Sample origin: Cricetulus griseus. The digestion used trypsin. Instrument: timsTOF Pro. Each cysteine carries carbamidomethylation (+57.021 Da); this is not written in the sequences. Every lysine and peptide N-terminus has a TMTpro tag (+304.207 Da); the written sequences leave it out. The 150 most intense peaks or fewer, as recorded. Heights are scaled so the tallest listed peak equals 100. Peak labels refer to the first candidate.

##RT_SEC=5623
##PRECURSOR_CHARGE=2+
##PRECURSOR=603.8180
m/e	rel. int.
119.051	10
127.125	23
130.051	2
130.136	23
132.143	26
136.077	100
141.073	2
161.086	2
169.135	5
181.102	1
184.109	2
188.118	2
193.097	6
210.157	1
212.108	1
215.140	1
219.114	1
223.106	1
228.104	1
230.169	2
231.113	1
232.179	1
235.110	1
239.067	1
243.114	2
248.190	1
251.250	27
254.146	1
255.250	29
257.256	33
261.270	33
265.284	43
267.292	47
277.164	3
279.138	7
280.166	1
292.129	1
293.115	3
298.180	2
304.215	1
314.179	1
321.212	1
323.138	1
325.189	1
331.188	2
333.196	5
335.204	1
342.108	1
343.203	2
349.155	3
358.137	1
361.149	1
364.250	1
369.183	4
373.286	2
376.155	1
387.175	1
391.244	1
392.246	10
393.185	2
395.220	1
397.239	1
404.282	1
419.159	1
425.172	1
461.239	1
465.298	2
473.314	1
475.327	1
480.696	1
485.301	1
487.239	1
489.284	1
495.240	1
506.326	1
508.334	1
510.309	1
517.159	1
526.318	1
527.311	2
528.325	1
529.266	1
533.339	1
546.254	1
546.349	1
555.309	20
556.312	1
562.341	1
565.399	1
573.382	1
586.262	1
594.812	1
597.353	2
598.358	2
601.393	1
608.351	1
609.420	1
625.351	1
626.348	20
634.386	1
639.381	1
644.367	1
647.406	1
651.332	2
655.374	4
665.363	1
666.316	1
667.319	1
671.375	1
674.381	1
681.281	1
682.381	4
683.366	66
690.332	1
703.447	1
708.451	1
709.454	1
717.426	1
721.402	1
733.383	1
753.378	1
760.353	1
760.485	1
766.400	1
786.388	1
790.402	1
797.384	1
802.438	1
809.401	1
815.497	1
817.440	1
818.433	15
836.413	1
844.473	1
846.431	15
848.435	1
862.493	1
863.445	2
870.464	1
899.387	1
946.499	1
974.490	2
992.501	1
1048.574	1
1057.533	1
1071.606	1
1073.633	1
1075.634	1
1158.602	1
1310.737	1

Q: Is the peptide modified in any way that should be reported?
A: No, nothing to report.

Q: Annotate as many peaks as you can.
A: 392.25 b1 +S, 555.31 b2 +Y, 626.35 b3 +A, 683.37 b4 +G, 846.43 b5 +Y, 974.49 b6 +Q, 215.14 y2-H2O, 797.38 y7-H2O, 665.36 b4-H2O, 1057.53 b7-H2O, 364.25 a1, 527.31 a2, 655.37 a4, 818.43 a5, 946.50 a6, 594.81 prec-H2O 2+, 292.13 int(YQ), 136.08 immonium Y, 127.13 tag reporter, 130.14 tag reporter, 132.14 tag reporter, 556.31 b2 13C

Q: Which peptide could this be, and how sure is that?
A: SYAGYQTL
Posterior probability: 0.95

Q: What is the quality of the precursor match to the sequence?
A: That is an error of -3.2 ppm, since the calculated m/z is 603.8199.